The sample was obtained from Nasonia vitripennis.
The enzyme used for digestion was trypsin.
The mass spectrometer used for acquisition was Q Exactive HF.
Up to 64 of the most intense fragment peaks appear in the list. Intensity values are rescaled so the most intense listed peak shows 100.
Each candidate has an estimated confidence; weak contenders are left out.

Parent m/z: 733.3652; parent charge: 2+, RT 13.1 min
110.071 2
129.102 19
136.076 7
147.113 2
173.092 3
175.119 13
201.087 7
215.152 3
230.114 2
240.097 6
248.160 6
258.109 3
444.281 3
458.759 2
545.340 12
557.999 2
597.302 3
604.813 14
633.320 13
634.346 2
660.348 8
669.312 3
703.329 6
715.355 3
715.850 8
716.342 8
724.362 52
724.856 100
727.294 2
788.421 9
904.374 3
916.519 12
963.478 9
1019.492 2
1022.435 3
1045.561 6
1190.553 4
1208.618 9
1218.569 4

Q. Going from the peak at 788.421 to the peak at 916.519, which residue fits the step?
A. The spacing of 128.098 matches lysine (K), whose residue mass is 128.095.

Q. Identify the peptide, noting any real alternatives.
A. QEYEKQDELKR (very high)

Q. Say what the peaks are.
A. 724.856 [precursor-NH3(2+)]; 724.362 [precursor-H2O(2+)]; 604.813 [y9(2+)]; 175.119 [y1]; 916.519 [y7]; 545.340 [y4]; 788.421 [y6]; 1208.618 [y9]; 136.076 [immonium Y]; 1045.561 [y8]; 240.097 [b2-H2O]; 258.109 [b2]; 904.374 [b7-NH3]; 458.759 [y7(2+)]; 230.114 [a2]

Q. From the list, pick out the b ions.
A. b2.